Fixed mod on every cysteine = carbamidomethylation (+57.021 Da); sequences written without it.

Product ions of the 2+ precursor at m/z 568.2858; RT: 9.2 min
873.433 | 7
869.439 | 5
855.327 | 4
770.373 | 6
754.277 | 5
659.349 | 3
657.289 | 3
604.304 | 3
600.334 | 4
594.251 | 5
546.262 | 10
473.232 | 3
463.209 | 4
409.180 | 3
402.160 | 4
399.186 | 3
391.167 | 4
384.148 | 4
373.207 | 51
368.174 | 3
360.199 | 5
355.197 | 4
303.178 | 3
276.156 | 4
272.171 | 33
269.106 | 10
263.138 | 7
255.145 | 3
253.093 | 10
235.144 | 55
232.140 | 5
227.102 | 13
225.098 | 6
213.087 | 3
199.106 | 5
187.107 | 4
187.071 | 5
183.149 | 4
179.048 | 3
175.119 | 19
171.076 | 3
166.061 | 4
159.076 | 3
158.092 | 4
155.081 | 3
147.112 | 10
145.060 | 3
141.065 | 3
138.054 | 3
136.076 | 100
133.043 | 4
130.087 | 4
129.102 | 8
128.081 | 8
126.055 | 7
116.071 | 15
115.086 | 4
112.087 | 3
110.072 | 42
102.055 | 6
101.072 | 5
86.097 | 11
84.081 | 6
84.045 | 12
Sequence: YVSGEAGVPEK, 98%
Mods: none
Theoretical neutral mass: 1134.5557 Da
Mass error: +1.2 ppm
Matched intensity: 52%
Source protein: Phosphoinositide-3-kinase-interacting protein 1 (PIK3IP1, Q96FE7)
Order not shown by the fragments: Y1-V2, S3-E5, A6-V8
Ions assigned:
- 136.076: Y immonium
- 235.144: a2
- 373.207: y3
- 227.102: internal PE
- 84.045: E-H2O immonium
- 147.112: y1
- 129.102: y1-H2O
- 873.433: y9
- 263.138: b2
- 84.081: K-NH3 immonium
- 102.055: E immonium
- 199.106: internal PE-CO
- 187.071: internal GE
- 187.107: internal VS
- 276.156: y2
- 130.087: y1-NH3
- 600.334: y6
- 355.197: y3-H2O
- 145.060: internal SG
- 159.076: internal GE-CO

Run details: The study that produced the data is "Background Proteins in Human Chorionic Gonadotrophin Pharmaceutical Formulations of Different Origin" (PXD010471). In terms of species, the sample is from Homo sapiens. Formulations dissolved in 50 mM TEAB, reduced with DTT, alkylated with iodoacetamide, trypsin-digested overnight; LC-MS/MS on a Q Exactive. The digesting enzyme was trypsin. Fragment spectra were generated by HCD and measured on Q Exactive.